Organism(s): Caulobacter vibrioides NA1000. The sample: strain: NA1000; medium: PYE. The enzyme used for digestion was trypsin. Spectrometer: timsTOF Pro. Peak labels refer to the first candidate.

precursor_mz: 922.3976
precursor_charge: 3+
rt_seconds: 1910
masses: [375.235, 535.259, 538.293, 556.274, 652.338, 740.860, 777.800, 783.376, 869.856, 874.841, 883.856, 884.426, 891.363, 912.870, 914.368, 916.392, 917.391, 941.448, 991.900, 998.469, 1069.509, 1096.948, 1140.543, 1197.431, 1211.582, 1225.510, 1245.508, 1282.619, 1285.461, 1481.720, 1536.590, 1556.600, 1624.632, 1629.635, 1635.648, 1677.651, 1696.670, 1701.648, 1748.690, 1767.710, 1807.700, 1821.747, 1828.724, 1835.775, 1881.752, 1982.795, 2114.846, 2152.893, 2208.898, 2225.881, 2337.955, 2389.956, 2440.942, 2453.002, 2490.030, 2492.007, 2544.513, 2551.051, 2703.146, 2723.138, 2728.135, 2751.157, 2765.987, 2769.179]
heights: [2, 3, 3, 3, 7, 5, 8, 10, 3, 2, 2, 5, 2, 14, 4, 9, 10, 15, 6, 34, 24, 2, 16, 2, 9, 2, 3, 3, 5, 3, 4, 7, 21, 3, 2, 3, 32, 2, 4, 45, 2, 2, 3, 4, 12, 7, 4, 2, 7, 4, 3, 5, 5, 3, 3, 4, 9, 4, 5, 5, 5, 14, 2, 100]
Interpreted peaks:
y3 +VTR 375.235
y4 +Y 538.293
y5 +N 652.338
y6 +M 783.376
y7 +T 884.426
y8 +G 941.448
y9 +G 998.469
y10 +A 1069.509
y10^2 535.259
y11 +A 1140.543
y12 +A 1211.582
y13 +A 1282.619
y18 1835.775
y21 +TTD 2152.893
y23 +QG 2337.955
b5 556.274
b17 1696.670
b18 +A 1767.710
b20 +GG 1881.752
b21 +T 1982.795
b25 2490.030
y22-NH3^2 1096.948
b15-H2O 1536.590
b19-NH3 1807.700
p-H2O^3 916.392
Hits:
#1 VDVNQGTTDVDSP[Oxidation]TAAAAGGTMNYVTR plus a calcium ion in place of two protons (+37.947 Da), site not determined, 0.40
#2 anything else, 0.60
Measured neutral mass: 2764.171 Da